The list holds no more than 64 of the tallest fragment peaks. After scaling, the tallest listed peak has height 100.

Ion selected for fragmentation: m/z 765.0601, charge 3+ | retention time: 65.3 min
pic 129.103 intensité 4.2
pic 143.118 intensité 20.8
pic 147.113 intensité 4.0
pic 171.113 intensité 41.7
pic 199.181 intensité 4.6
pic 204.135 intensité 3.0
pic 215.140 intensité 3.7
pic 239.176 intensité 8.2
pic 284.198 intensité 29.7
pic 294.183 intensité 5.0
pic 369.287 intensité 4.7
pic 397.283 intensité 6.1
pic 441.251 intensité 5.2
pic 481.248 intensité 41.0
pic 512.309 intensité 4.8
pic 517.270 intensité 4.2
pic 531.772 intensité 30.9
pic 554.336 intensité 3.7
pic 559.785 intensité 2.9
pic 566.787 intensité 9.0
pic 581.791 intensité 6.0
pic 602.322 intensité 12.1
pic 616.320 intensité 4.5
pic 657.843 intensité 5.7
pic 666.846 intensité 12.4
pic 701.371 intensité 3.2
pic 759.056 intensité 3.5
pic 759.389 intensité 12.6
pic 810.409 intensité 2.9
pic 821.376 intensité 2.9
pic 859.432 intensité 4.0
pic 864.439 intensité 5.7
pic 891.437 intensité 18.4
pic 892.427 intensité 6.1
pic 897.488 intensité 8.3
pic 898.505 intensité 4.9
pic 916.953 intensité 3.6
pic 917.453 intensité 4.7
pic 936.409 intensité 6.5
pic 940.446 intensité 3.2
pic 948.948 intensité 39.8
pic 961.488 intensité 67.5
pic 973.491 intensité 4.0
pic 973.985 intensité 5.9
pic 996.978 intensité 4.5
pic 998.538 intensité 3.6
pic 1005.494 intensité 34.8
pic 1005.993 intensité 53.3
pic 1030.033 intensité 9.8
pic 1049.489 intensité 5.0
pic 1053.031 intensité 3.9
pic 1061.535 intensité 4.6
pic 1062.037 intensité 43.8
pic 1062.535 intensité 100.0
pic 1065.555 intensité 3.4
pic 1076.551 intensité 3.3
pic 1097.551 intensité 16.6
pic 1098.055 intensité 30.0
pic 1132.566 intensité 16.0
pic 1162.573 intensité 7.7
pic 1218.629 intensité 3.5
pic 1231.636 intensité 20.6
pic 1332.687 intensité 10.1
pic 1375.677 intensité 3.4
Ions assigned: 147.113 y1, 294.183 y2, 441.251 y3, 554.336 y4, 701.371 y5, 864.439 y6, 961.488 y7, 481.248 y7++, 1062.535 y8, 531.772 y8++, 1218.629 y10, 891.437 y14++, 948.948 y15++, 1005.494 y16++, 1062.037 y17++, 1097.551 y18++, 171.113 b2, 284.198 b3, 397.283 b4, 512.309 b5, 1132.566 b10, 566.787 b10++, 1231.636 b11, 616.320 b11++, 1332.687 b12, 666.846 b12++, 129.103 y1-H2O, 897.488 y7-CH4SO, 998.538 y8-CH4SO, 859.432 y14-CH4SO++, 916.953 y15-CH4SO++, 973.491 y16-CH4SO++, 996.978 y16-NH3++, 1030.033 y17-CH4SO++, 1053.031 y17-H2O++, 1065.555 y18-CH4SO++, 657.843 b12-H2O++, 143.118 a2, 369.287 a4, 759.056 prec-H2O+++, 759.389 prec-NH3+++, 917.453 y15-CH4SO++ 13C, 973.985 y16-CH4SO++ 13C, 1005.993 y16++ 13C, 1098.055 y18++ 13C
Likeliest peptide: VALLDYREDGVTPYM[Oxidation]IFFK, probability 99%
Monoisotopic mass: 2292.1500 Da
Error: +3.7 ppm
Intensity explained: 89%
Cleavages seen: 15 of 18
Protein match: Translationally-controlled tumor protein (TPT1, P13693)
Order not shown by the fragments: Y6-D9

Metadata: Sample origin: Homo sapiens. These are HCD spectra.